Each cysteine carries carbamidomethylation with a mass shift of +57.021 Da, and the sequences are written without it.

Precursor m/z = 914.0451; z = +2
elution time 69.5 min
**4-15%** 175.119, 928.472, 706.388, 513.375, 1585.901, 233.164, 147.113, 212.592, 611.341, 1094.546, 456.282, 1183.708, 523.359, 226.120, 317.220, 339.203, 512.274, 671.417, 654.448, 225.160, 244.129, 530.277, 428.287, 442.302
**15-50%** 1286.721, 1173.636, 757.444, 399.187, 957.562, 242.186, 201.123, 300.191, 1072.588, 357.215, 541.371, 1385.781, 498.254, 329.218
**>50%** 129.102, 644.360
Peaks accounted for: 147.113: y1 +K, 317.220: y3 +AV, 644.360: y6 +PTE, 757.444: y7 +L, 1072.588: y10 +DSI, 1173.636: y11 +T, 1286.721: y12 +I, 1385.781: y13 +V, 1585.901: y15 +SL, 242.186: b2 +LK, 329.218: b3 +S, 442.302: b4 +L, 541.371: b5 +V, 654.448: b6 +I, 957.562: b9 +TDS, 129.102: y1-H2O, 300.191: y3-NH3, 530.277: y5-NH3, 225.160: b2-NH3, 523.359: b5-H2O, 513.375: a5, 201.123: int SL, 399.187: int PTEA, 428.287: int KSLV, 498.254: int PTEAV
Rank 1: LKSLVITDSILPTEAVK [99%]
Chemical formula: C83H147N19O26; Error: -0.4 ppm; Bond coverage: 11 of 16; Residues the ladder does not order: L1-K2, D8-S9, P12-E14, A15-V16

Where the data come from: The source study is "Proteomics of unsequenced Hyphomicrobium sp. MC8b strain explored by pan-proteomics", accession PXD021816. The biological material was derived from Hyphomicrobium sp. MC8b. Cell pellets lysed in LDS buffer with bead beating; short SDS-PAGE, single gel band in-gel trypsin digestion; nanoLC C18 90-min gradient on Q Exactive HF, Top20 data-dependent HCD, label-free quantification. Recorded for this sample: strain: MC8b; material: cells; medium: mineral minimal medium; time: exponential phase; genome: PRJEB40967. The sample was digested using trypsin. Data were collected on Q Exactive HF.